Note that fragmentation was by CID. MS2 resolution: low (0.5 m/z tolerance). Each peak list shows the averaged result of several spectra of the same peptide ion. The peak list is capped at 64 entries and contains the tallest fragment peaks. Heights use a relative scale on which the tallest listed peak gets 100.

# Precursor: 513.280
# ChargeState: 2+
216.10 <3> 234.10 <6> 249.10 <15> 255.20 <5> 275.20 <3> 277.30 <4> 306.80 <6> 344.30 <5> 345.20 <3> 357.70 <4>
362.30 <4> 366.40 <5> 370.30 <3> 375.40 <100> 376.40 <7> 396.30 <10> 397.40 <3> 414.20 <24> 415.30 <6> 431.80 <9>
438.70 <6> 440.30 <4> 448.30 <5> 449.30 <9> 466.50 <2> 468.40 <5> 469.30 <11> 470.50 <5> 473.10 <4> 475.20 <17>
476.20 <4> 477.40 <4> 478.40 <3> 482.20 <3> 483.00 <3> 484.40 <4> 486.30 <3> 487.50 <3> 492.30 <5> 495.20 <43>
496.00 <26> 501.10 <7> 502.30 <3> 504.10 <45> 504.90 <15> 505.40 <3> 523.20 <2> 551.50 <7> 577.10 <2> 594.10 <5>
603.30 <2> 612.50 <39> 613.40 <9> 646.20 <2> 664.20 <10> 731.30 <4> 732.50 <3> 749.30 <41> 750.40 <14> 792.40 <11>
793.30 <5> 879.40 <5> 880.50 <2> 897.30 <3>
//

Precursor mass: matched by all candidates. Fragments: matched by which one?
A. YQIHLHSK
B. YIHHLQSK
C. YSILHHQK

B

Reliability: 99%
Fragment assignments: 234.10 is y2; 362.30 is y3; 475.20 is y4; 612.50 is y5; 749.30 is y6; 375.40 is y6 2+; 431.80 is y7 2+; 414.20 is b3; 664.20 is b5; 792.40 is b6; 879.40 is b7; 216.10 is y2-H2O; 731.30 is y6-H2O; 396.30 is b3-H2O; 249.10 is a2; 504.10 is p-H2O 2+; 397.40 is b3-H2O M+1; 415.30 is b3 M+1; 476.20 is y4 M+1; 613.40 is y5 M+1; 750.40 is y6 M+1; 793.30 is b6 M+1; 880.50 is b7 M+1